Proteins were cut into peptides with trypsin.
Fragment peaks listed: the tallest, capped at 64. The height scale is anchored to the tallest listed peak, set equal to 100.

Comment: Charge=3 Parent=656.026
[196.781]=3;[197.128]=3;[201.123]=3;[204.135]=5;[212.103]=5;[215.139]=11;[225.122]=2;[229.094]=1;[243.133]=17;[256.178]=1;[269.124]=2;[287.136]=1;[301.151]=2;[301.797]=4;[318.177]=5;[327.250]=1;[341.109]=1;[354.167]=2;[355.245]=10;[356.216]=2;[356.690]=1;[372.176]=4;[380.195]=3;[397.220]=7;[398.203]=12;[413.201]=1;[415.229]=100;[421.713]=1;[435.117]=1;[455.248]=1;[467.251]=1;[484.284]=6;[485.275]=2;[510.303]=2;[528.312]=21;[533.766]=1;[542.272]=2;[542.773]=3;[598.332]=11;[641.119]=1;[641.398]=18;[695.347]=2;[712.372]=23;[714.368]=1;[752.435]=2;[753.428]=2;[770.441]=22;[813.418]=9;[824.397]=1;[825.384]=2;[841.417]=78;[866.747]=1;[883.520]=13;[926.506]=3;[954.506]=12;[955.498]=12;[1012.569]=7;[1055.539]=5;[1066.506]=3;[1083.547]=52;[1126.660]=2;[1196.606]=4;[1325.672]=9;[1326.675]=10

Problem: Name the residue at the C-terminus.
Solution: Lysine, i.e. K.

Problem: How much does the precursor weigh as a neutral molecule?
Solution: 1965.056 Da, the result of (m/z minus 1.00728) times 3.

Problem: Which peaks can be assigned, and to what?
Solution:
204.135,y2 +GK
318.177,y3 +N
415.229,y4 +P
528.312,y5 +I
641.398,y6 +I
770.441,y7 +E
883.520,y8 +L
1012.569,y9 +E
256.178,b2 +RV
355.245,b3 +V
484.284,b4 +E
598.332,b5 +N
712.372,b6 +N
356.690,b6(2+)
841.417,b7 +E
954.506,b8 +L
1083.547,b9 +E
542.272,b9(2+)
1325.672,b11 +LE
301.151,y3-NH3
397.220,y4-H2O
398.203,y4-NH3
752.435,y7-H2O
695.347,b6-NH3
824.397,b7-NH3
1066.506,b9-NH3
533.766,b9-NH3(2+)
327.250,a3
813.418,a7
926.506,a8
212.103,int(PN)
215.139,int(EL-CO)
225.122,int(EL-H2O)
229.094,int(NN)
243.133,int(EL)
269.124,int(PNG)
354.167,int(ELE-H2O)
356.216,int(LEL)
372.176,int(ELE)
1326.675,b11 13C

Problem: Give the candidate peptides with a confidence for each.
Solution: RVVENNELELEIIPNGK
Confidence in the match: high, 99%

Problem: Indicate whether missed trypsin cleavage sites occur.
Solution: 1: after R1.

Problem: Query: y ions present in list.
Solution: y2, y3, y4, y5, y6, y7, y8 and y9.

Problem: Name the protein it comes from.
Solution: UTP--glucose-1-phosphate uridylyltransferase (SMACR_04810, A0A8S8ZWD4), residues 350 to 366.